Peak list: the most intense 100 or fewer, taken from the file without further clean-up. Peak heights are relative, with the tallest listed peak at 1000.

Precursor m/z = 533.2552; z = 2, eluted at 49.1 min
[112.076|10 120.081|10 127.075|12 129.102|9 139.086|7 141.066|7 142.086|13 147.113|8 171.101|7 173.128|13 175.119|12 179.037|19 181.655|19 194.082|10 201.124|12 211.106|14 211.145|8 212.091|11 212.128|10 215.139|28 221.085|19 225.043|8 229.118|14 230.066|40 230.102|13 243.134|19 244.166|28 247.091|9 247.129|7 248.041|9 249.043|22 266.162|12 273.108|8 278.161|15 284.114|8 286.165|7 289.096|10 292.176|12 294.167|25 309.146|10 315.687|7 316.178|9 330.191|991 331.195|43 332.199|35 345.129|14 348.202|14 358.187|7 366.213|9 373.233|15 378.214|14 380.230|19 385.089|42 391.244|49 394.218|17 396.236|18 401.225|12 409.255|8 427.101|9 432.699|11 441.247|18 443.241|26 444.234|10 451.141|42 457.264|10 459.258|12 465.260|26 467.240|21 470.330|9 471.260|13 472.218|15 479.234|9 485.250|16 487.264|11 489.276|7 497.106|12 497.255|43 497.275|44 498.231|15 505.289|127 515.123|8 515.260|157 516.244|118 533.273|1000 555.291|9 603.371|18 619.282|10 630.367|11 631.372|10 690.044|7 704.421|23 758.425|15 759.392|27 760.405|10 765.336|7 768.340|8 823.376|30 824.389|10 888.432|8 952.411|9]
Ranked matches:
  LEGFNPGGM(+15.99)K, possible
Labelled peaks: 120.081 immonium F | 129.102 y(1)-H2O | 147.113 y(1) | 215.139 a(2) | 243.134 b(2) | 441.247 y(5)-CH4SO | 555.291 y(6)-CH4SO | 619.282 y(6) | 823.376 y(8) | 952.411 y(9)

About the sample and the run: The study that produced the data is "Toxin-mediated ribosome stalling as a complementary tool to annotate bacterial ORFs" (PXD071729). The sample was taken from Mycobacterium tuberculosis H37Rv. Protein cleavage by trypsin. The measurements were made on Orbitrap Eclipse.